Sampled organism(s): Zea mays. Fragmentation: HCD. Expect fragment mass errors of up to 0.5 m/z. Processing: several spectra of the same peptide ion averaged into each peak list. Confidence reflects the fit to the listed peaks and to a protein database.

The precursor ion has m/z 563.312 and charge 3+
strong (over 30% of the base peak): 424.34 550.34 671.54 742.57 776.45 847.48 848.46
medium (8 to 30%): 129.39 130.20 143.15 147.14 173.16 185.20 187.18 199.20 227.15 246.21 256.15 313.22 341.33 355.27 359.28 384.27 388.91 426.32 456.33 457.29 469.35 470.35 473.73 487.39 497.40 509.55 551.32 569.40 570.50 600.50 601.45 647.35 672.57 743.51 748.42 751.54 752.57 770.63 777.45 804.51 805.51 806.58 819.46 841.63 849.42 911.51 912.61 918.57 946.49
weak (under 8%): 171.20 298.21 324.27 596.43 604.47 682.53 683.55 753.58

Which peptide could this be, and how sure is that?
FRMDPEAVAALQLVK
Estimated confidence: near certain, 99%

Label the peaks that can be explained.
y1 +K (147.14) | y2 +V (246.21) | y3 +L (359.28) | y4 +Q (487.39) | y5 +L (600.50) | y6 +A (671.54) | y7 +A (742.57) | y8 +V (841.63) | y9 +A (912.61) | b4 (550.34) | b5 +P (647.35) | b5^2 (324.27) | b6 +E (776.45) | b6^2 (388.91) | b7 +A (847.48) | b7^2 (424.34) | b8 +V (946.49) | b8^2 (473.73) | b9^2 +A (509.55) | y3-H2O (341.33) | y4-H2O (469.35) | y4-NH3 (470.35) | a6 (748.42) | b4 iso1 (551.32) | y6 iso1 (672.57) | y7 iso1 (743.51) | b6 iso1 (777.45) | b7 iso1 (848.46)

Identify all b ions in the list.
b4, b5, b6, b7, b8 and b9.

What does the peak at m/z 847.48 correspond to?
m/z 847.48 = b7; the first 7 residues (FRMDPEA), charge 1+.

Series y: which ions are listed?
y1, y2, y3, y4, y5, y6, y7, y8 and y9.